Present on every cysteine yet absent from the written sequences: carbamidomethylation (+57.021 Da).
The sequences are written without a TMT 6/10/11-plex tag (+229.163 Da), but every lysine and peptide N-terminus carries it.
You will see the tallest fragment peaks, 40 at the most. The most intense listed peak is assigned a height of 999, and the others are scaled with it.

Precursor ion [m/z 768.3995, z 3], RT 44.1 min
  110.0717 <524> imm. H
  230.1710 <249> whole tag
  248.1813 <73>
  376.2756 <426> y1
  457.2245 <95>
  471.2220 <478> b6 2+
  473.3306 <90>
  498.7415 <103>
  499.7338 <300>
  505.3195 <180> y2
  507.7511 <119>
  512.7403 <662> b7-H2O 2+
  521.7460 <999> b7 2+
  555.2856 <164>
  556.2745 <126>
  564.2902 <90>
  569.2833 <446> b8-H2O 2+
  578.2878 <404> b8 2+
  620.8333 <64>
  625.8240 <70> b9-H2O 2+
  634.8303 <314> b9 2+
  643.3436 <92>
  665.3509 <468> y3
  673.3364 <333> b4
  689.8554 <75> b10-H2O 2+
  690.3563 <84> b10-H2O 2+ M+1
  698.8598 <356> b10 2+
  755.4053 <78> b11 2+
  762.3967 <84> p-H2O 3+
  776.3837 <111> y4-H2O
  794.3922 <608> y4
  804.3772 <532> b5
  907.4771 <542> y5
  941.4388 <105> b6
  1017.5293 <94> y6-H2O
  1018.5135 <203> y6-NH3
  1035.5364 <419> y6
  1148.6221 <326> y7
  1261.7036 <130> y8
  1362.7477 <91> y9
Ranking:
1. EANEMHTLLQLECEK	0.99
Formula: C92[13C]8H165N23[15N]2O32S2
Error: +2.8 ppm
Intensity explained: 88%
Bond coverage: 11 of 14

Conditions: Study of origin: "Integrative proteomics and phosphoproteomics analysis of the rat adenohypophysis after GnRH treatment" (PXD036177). Sample source (organism): Rattus norvegicus. Sample conditions: material: adenohypophysis; multiplexed conditions: negative control and GnRH (gonadorelin) treated. The digesting enzyme was trypsin. The peptide ions were fragmented by HCD; the mass spectrometer was Q Exactive HF.